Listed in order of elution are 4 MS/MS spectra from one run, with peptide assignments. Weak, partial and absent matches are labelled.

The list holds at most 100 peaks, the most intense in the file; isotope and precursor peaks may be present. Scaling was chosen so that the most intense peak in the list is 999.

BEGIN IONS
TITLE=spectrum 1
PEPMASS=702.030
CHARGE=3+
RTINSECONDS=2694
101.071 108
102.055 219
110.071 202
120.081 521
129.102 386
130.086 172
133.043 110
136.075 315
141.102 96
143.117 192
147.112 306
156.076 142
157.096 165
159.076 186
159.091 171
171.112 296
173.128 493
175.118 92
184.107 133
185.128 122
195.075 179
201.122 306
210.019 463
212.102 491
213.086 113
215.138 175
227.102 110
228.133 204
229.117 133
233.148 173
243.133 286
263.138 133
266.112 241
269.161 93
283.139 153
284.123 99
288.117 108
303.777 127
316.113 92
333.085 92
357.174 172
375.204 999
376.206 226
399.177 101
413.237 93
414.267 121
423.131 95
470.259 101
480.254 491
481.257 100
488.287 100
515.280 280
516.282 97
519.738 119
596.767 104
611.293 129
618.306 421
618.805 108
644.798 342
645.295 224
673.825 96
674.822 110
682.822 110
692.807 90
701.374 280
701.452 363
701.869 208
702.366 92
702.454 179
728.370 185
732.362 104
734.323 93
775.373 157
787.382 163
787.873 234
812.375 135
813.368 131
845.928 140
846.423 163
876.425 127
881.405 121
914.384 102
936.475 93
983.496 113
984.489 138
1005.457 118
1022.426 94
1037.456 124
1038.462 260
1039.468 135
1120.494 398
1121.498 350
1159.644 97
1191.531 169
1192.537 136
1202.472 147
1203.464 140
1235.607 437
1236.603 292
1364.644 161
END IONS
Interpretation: VAIEVQVEPSLYC(+57.02)KPNEK selected as M+1 - 90%
Ions assigned: y1 at 147.11, y6 at 775.37, y10 at 1235.61, y10++ at 618.31, y11 at 1364.64, y11++ at 682.82, y12++ at 732.36, y14++ at 845.93, b2 at 171.11, b4 at 413.24, y1-H2O at 129.10, y1-NH3 at 130.09, y11-H2O++ at 673.83, y13-H2O++ at 787.38, y13-NH3++ at 787.87, a2 at 143.12, imm(Q) at 101.07, imm(E) at 102.06, imm(C(cam)) at 133.04, imm(Y) at 136.08, y10++ isotope at 618.81, y14++ isotope at 846.42, y10 isotope at 1236.60

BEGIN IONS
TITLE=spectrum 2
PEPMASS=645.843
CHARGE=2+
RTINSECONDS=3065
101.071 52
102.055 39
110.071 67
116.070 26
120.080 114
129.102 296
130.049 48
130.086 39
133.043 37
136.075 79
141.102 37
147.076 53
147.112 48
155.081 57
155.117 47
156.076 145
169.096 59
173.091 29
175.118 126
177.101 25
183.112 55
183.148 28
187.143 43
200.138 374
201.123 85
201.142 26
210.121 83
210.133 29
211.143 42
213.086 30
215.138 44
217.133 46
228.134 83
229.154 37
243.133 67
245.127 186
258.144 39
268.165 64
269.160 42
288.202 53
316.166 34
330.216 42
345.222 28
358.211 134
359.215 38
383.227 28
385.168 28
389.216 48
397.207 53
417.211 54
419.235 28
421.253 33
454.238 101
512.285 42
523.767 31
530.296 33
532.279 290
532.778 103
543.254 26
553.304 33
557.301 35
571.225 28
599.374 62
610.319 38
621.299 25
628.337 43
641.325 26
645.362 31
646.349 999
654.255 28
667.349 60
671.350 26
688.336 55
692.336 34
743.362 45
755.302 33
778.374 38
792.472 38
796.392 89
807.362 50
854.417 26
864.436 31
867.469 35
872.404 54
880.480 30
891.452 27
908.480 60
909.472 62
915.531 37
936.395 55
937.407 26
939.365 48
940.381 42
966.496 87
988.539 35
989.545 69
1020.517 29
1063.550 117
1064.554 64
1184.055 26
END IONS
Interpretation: NIPGIENVANLH - 99%
Ions assigned: y1 at 156.08, y2 at 269.16, y4 at 454.24, y5 at 553.30, y6 at 667.35, y7 at 796.39, y8 at 909.47, y9 at 966.50, y10 at 1063.55, y10++ at 532.28, b2 at 228.13, b9 at 908.48, y7-H2O at 778.37, y10-NH3++ at 523.77, b2-H2O at 210.12, b9-NH3 at 891.45, a2 at 200.14, a9 at 880.48, internal IPG at 268.17, internal PGIE at 397.21, internal PGIENV at 610.32, imm(E) at 102.06, imm(H) at 110.07, a2 isotope at 201.14, y10++ isotope at 532.78, y10 isotope at 1064.55

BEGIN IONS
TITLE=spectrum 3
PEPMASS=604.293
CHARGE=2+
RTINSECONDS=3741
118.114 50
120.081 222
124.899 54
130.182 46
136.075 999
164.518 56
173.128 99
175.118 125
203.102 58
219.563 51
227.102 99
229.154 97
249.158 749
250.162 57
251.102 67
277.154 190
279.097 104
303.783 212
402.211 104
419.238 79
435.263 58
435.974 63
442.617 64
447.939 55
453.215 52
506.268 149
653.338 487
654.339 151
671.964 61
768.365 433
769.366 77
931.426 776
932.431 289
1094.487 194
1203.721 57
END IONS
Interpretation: LYYDFSPFR - 99%
Ions assigned: y1 at 175.12, y3 at 419.24, y4 at 506.27, y5 at 653.34, y6 at 768.37, y7 at 931.43, y8 at 1094.49, b2 at 277.15, y3-NH3 at 402.21, a2 at 249.16, internal YD-CO at 251.10, internal YD at 279.10, imm(F) at 120.08, imm(Y) at 136.08, a2 isotope at 250.16, y5 isotope at 654.34, y6 isotope at 769.37, y7 isotope at 932.43

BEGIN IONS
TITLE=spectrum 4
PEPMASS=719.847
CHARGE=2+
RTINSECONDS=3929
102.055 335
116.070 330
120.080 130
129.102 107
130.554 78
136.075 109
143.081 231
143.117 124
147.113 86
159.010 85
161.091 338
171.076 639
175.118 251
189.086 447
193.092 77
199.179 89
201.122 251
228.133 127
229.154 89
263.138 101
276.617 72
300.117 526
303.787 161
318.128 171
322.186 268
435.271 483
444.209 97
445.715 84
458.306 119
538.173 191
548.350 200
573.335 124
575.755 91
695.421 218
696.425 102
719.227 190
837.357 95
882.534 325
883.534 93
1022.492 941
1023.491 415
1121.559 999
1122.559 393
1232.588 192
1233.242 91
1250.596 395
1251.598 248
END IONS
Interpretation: STEVN(-17.03)DDFIIFR - 70%; else something else - 30%
Ions assigned: y1 at 175.12, y2 at 322.19, y3 at 435.27, y4 at 548.35, y5 at 695.42, y8 at 1022.49, y9 at 1121.56, y10 at 1250.60, b2 at 189.09, b3 at 318.13, y10-H2O at 1232.59, b2-H2O at 171.08, b3-H2O at 300.12, a2 at 161.09, imm(E) at 102.06, imm(F) at 120.08, y5 isotope at 696.43, y8 isotope at 1023.49, y9 isotope at 1122.56, y10 isotope at 1251.60

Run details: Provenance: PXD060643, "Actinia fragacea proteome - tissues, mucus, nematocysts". Sample species: Actinia fragacea. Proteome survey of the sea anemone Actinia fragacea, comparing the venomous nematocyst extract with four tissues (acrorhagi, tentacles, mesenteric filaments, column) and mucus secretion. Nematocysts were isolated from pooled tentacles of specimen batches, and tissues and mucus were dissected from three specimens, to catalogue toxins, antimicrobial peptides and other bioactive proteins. Experimental condition: extract: SDT buffer protein extract, trypsin digest. Protease used: trypsin. The measurements used Q Exactive HF as the mass spectrometer and HCD for fragmentation.